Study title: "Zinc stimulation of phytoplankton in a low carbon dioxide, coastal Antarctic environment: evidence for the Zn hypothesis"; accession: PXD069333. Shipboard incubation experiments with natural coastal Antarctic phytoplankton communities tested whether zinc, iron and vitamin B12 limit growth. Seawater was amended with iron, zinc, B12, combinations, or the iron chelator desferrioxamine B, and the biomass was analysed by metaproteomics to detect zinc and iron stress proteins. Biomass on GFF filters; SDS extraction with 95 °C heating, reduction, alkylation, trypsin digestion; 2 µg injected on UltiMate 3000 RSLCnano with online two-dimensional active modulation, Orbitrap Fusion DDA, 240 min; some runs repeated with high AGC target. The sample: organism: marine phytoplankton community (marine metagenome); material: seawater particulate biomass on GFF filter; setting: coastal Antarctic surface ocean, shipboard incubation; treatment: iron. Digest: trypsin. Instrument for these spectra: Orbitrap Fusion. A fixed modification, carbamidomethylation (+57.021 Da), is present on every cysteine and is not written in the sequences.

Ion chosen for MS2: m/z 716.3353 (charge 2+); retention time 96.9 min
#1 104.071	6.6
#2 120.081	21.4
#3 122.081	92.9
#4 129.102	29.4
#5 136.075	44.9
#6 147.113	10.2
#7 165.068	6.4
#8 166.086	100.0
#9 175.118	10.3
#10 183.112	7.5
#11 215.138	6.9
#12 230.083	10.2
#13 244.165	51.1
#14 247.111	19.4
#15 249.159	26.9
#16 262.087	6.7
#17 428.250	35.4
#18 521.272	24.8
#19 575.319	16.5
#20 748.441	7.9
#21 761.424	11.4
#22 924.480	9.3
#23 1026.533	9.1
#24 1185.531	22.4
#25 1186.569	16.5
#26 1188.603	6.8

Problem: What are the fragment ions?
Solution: 120.081 (immonium F), 129.102 (y1-H2O), 136.075 (immonium Y), 147.113 (y1), 183.112 (b2-CH4SO), 244.165 (y2), 247.111 (b2), 428.250 (y4), 575.319 (y5), 761.424 (y7), 924.480 (y8)

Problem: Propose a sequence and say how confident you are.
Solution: VM[Oxidation]CTYSVFPSPK
P(correct): 99%

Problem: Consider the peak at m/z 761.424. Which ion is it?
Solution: The ion at m/z 761.424 is y7, corresponding to the last 7 residues (SVFPSPK), charge 1+.

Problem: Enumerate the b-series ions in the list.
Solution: b2.

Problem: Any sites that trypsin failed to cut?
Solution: Count: 0.